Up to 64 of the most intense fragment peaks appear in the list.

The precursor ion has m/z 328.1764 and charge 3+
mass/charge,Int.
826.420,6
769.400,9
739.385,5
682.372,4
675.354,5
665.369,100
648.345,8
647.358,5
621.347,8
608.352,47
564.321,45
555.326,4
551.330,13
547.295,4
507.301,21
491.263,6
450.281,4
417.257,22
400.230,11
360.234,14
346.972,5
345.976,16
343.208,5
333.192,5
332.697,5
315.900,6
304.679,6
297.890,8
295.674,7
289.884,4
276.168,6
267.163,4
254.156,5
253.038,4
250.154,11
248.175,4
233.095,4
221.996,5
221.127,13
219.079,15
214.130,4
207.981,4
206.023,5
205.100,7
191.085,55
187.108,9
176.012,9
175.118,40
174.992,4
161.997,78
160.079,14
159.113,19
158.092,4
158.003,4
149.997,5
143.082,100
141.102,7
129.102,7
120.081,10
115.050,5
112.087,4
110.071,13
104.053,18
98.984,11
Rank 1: VSMTFK[GG]R
How sure: very strong, 99%
Also possible: nothing close
Share of listed intensity explained: 34% | Source protein: Lysosomal-associated transmembrane protein 4A (Laptm4a, Q60961) | Protein positions: 2-8 | Organism: Mus musculus | Neutral mass: 981.507 Da
Annotated peaks:
Imm-M 104.05
Imm-R-NH3 112.09
Imm-F 120.08
y1-NH3 158.09
a2 159.11
y1 175.12
b2 187.11
y4 2+ 333.19
y2-NH3 400.23
y2 417.26
int TFK[GG] 491.26
y3-NH3 547.30
y3 564.32
y4-H2O 647.36
y4-NH3 648.35
y4 665.37

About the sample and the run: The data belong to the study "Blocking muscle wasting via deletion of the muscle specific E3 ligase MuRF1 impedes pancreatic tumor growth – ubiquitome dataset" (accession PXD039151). Source organism: Mus musculus. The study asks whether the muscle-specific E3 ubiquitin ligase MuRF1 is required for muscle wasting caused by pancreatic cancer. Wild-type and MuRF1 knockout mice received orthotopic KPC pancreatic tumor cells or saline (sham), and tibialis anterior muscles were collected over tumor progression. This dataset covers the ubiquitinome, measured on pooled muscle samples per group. Conditions of this sample: material: tibialis anterior muscle (pooled); extract: diGly (K-ε-GG) ubiquitin remnant peptide enrichment. Digested with trypsin. The measurements used Orbitrap Fusion Lumos as the mass spectrometer and HCD for fragmentation.